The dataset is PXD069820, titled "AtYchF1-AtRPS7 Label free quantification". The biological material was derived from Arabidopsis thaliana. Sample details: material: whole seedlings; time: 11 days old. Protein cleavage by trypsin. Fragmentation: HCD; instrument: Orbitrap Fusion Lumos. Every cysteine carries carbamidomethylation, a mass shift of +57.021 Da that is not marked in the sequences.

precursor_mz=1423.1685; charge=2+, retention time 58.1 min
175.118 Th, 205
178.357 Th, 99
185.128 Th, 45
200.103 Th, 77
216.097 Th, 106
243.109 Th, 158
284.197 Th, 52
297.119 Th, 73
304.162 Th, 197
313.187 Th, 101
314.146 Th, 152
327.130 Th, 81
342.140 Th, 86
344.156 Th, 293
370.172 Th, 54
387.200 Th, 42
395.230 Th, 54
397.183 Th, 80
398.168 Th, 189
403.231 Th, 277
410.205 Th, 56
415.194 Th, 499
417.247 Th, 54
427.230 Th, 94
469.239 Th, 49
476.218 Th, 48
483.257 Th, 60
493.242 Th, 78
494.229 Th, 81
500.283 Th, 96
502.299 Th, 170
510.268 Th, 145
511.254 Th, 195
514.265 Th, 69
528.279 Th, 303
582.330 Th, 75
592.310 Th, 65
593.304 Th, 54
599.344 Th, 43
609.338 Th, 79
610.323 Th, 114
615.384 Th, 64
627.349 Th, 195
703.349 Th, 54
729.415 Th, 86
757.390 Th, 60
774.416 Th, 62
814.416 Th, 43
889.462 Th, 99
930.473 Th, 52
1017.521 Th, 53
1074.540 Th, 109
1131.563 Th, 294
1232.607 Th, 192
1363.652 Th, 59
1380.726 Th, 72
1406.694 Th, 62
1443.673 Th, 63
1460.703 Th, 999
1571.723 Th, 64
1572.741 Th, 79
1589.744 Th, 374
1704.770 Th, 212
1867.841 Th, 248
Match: TNQALVFGFYDEPMTGGQCNLVVER
Estimated probability: 98%
Molecular formula: C124H189N33O40S2
Calculated monoisotopic mass: 2844.3211 Da
Cleavages seen: 21 of 24
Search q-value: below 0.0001
Precursor neutral mass: 2844.322 Da
Stretches of unproven order: T1-N2, G8-F9, C19-N20
Ions assigned: 175.118 -> y1, 185.128 -> internal AL, 200.103 -> internal QA, 216.097 -> b2, 243.109 -> internal NQ, 284.197 -> internal ALV, 304.162 -> y2, 313.187 -> internal QAL, 314.146 -> internal NQA, 327.130 -> b3-17, 344.156 -> b3, 387.200 -> a4, 397.183 -> b4-18, 398.168 -> b4-17, 403.231 -> y3, 415.194 -> b4, 417.247 -> internal LVFG, 427.230 -> internal NQAL, 500.283 -> a5, 502.299 -> y4, 510.268 -> b5-18, 511.254 -> b5-17, 528.279 -> b5, 609.338 -> b6-18, 610.323 -> b6-17, 615.384 -> y5, 627.349 -> b6, 757.390 -> b7-17, 774.416 -> b7, 814.416 -> b8-17, 889.462 -> y7, 1017.521 -> y8, 1074.540 -> y9, 1131.563 -> y10, 1232.607 -> y11, 1363.652 -> y12, 1443.673 -> y13-17, 1460.703 -> y13, 1571.723 -> y14-18, 1589.744 -> y14, 1704.770 -> y15, 1867.841 -> y16